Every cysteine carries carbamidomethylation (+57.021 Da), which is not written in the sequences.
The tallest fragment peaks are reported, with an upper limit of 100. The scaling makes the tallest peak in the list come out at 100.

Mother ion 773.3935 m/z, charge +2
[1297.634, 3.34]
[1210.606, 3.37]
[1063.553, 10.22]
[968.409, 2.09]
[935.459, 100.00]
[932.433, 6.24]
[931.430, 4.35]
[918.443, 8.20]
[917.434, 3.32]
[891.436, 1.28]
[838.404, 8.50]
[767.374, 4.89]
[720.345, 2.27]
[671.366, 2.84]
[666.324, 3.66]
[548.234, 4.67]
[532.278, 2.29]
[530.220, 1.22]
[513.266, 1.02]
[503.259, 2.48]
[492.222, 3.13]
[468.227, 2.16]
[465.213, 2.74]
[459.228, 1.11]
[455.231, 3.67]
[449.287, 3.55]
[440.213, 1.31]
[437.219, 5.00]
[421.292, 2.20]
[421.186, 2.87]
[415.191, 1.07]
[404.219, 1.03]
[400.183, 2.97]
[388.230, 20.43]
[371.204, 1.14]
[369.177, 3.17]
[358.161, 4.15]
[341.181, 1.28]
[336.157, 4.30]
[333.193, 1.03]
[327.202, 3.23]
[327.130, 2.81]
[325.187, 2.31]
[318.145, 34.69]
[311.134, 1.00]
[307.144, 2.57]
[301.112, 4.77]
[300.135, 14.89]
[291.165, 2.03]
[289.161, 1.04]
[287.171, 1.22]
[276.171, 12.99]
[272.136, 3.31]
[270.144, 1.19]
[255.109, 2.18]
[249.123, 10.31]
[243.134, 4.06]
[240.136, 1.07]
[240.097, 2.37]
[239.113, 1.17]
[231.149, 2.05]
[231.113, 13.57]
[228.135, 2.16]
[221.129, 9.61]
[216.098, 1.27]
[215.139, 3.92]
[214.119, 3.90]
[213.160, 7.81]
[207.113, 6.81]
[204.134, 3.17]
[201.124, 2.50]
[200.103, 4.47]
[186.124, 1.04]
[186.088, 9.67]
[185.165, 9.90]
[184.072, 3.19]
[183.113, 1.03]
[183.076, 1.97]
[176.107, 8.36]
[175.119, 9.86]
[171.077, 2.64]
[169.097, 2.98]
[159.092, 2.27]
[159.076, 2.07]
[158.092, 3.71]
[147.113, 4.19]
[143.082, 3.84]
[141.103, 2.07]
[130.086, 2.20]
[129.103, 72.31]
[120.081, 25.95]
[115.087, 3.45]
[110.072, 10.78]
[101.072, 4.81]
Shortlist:
* FTSFKPATYDVNR | 90%
Molecular formula: C71H104N18O21
Bonds covered: 11 of 12
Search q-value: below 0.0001
Source protein: ATP synthase subunit d, mitochondrial (atp7, Q7SI16)
Organism: Neurospora crassa
Stretches of unproven order: F1-T2
Fragment ions: imm(F) at 120.081; internal-PA-CO at 141.103; y1-NH3+ at 158.092; internal-PA at 169.097; y1+ at 175.119; internal-VN-CO at 186.124; internal-VN at 214.119; a2+ at 221.129; b2-H2O+ at 231.113; b2+ at 249.123; internal-PAT at 270.144; y2-NH3+ at 272.136; internal-FK at 276.171; y2+ at 289.161; b3-H2O+ at 318.145; b3+ at 336.157; y3-NH3+ at 371.204; y3+ at 388.230; y8-H2O++ at 459.228; b4-H2O+ at 465.213; y8++ at 468.227; y4+ at 503.259; b9-H2O++ at 513.266; y9++ at 532.278; internal-PATYD at 548.234; y5+ at 666.324; y6+ at 767.374; y7+ at 838.404; y8-H2O+ at 917.434; y8-NH3+ at 918.443; y8+ at 935.459; y9+ at 1063.553; y10+ at 1210.606; y11+ at 1297.634

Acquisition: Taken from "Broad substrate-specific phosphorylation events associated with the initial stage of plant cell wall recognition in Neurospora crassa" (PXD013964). Origin (species): Neurospora crassa. Conditions of this sample: strain: FGSC 2489; genotype: wild type; medium: Vogel's salts, pre-grown on 2% sucrose; treatment: D-galacturonic acid + L-rhamnose; dose: 1 mM each; time: 2 minute. The proteins were cleaved with trypsin. Data were collected on Q Exactive.